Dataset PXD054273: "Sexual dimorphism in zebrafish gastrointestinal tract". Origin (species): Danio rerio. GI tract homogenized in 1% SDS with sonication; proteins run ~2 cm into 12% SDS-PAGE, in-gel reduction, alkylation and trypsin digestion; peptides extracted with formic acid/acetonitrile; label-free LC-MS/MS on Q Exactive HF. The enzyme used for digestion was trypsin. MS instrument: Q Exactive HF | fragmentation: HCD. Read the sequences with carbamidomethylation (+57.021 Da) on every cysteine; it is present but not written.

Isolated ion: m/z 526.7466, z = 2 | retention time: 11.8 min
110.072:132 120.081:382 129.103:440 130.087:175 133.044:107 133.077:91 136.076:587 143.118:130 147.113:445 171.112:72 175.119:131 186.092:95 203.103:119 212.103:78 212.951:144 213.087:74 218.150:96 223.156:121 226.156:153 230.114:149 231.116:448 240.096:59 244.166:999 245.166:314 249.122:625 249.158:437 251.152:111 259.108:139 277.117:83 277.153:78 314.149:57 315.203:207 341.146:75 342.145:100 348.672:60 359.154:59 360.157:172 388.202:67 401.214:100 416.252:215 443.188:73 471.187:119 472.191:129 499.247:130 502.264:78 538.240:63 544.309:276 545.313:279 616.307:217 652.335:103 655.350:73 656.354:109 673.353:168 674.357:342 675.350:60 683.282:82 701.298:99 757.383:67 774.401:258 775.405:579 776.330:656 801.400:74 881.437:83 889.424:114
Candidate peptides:
1. YLCNTPER [99%]
Modifications: only the fixed ones
Formula: C44H69N13O15S
Error: +2.8 ppm
Explained intensity: 20%
Backbone bonds with an ion: 6 of 7
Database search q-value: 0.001
Protein match: long-chain-fatty-acid--CoA ligase (slc27a2a, Q4KMC7)
Protein positions: 312-319
Neutral mass: 1051.479 Da
Order not fixed by the main ion series: P6-E7
Annotation: 175.119 y1; 401.214 y3; 502.264 y4; 616.307 y5; 776.330 y6; 889.424 y7; 277.153 b2; 249.158 a2; 133.044 immonium C(cam); 136.076 immonium Y